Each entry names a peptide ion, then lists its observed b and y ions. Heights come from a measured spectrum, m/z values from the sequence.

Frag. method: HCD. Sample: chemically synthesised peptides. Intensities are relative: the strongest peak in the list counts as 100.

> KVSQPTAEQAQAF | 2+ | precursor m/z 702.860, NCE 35
<pre>
166.086=100 = y(1)
228.171=9 = b(2)
237.123=50 = y(2)
315.203=8 = b(3)
321.184=4 = b(6)(2+)
356.703=3 = b(7)(2+)
365.182=5 = y(3)
421.224=21 = b(8)(2+)
436.219=3 = y(4)
443.261=40 = b(4)
485.254=17 = b(9)(2+)
520.772=18 = b(10)(2+)
540.314=3 = b(5)
564.278=1 = y(5)
584.801=2 = b(11)(2+)
620.320=5 = b(12)(2+)
641.362=17 = b(6)
712.399=31 = b(7)
841.441=34 = b(8)
962.458=2 = y(9)
969.500=27 = b(9)
1040.537=25 = b(10)
1168.596=6 = b(11)
1239.633=1 = b(12)
</pre>

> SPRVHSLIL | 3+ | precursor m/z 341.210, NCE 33
<pre>
132.102=65 = y(1)
289.164=67 = b(5)(2+)
332.680=100 = b(6)(2+)
341.193=56 = b(3)
389.222=8 = b(7)(2+)
440.262=8 = b(4)
577.320=42 = b(5)
664.353=39 = b(6)
777.437=24 = b(7)
</pre>

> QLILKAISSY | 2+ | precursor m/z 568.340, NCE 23
<pre>
182.081=100 = y(1)
242.150=8 = b(2)
269.113=14 = y(2)
355.234=5 = b(3)
356.145=10 = y(3)
447.768=3 = y(8)(2+)
540.266=3 = y(5)
668.361=10 = y(6)
780.534=4 = b(7)
781.445=14 = y(7)
894.529=21 = y(8)
</pre>

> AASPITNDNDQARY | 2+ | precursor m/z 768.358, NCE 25
<pre>
143.081=3 = b(2)
182.081=1 = y(1)
230.114=5 = b(3)
327.166=2 = b(4)
338.182=3 = y(2)
409.219=3 = y(3)
440.250=5 = b(5)
498.212=1 = y(8)(2+)
537.278=3 = y(4)
541.298=2 = b(6)
548.736=1 = y(9)(2+)
605.278=1 = y(10)(2+)
652.305=2 = y(5)
653.805=100 = y(11)(2+)
655.341=1 = b(7)
677.821=3 = b(13)(2+)
697.321=41 = y(12)(2+)
732.839=1 = y(13)(2+)
766.348=4 = y(6)
881.375=6 = y(7)
884.411=1 = b(9)
995.418=11 = y(8)
999.438=1 = b(10)
1096.465=24 = y(9)
1127.496=1 = b(11)
1198.533=1 = b(12)
1209.549=4 = y(10)
1306.602=7 = y(11)
1393.634=1 = y(12)
</pre>

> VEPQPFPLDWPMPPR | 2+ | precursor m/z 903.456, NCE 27
<pre>
229.118=7 = b(2)
369.224=16 = y(3)
454.230=5 = b(4)
554.784=6 = y(9)(2+)
597.318=5 = y(5)
676.845=24 = y(11)(2+)
698.351=5 = b(6)
783.397=23 = y(6)
789.400=100 = y(13)(2+)
795.404=13 = b(7)
1108.561=45 = y(9)
1255.629=4 = y(10)
1352.682=84 = y(11)
</pre>

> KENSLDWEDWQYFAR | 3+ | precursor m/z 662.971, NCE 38
<pre>
175.119=39 = y(1)
197.116=1 = y(3)(2+)
246.156=21 = y(2)
258.145=5 = b(2)
278.648=1 = y(4)(2+)
372.188=7 = b(3)
393.224=43 = y(3)
435.716=1 = y(6)(2+)
459.220=6 = b(4)
556.288=100 = y(4)
572.304=12 = b(5)
652.283=3 = b(10)(2+)
684.346=57 = y(5)
687.331=40 = b(6)
708.304=1 = y(10)(2+)
870.426=29 = y(6)
873.410=10 = b(7)
985.453=28 = y(7)
1002.453=4 = b(8)
1114.495=6 = y(8)
1117.480=14 = b(9)
1300.575=1 = y(9)
1303.559=1 = b(10)
1415.601=1 = y(10)
</pre>